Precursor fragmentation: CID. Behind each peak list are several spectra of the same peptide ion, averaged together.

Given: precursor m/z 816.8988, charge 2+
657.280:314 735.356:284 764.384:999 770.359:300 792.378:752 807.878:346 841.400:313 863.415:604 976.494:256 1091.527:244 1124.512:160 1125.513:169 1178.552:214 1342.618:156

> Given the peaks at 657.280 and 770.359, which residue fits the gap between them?
Gap: 113.079 | Match: leucine or isoleucine (L/I) | Residue mass: 113.084

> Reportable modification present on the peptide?
Nope.

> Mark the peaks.
735.356: y6; 792.378: y7 +G; 863.415: y8 +A; 976.494: y9 +I; 1091.527: y10 +D; 1178.552: y11 +S; 657.280: b5; 770.359: b6 +I; 841.400: b7 +A; 1124.512: b10 +GPE; 807.878: p-H2O(2+); 1125.513: b10 isotope

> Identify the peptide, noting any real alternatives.
1. KYYSDIAGPEYAQK: 0.99

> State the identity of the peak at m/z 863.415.
m/z 863.415 is due to y8, that is, the last 8 residues (AGPEYAQK), charge 1+.

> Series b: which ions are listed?
b5, b6, b7 and b10.